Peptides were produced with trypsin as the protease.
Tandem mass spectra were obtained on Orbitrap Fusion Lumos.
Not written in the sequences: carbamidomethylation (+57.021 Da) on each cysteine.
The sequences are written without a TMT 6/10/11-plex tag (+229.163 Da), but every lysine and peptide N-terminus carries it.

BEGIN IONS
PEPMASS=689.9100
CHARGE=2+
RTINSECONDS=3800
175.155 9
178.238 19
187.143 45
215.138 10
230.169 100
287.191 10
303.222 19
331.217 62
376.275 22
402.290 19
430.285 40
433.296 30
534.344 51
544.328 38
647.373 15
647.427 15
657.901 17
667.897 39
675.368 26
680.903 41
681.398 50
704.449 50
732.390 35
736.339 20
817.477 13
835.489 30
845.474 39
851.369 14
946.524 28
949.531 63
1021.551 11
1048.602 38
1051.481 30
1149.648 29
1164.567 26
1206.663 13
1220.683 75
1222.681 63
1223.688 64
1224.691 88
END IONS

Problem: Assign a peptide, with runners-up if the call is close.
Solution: TVNMGLTGK (confidence 99%)

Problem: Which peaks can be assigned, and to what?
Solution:
mz,ion
230.169,whole tag
949.531,y7
331.217,b1
534.344,y3
681.398,precursor-NH3^2
704.449,y5
187.143,internal-LT-CO
680.903,precursor-H2O^2
430.285,b2
845.474,b6
1048.602,y8
544.328,b3
732.390,b5
433.296,y2
835.489,y6
946.524,b7
675.368,b4
376.275,y1
303.222,a1
402.290,a2
647.427,y4
647.373,a4
817.477,y6-H2O
215.138,internal-LT

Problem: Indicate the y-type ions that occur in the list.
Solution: y1, y2, y3, y4, y5, y6, y7 and y8.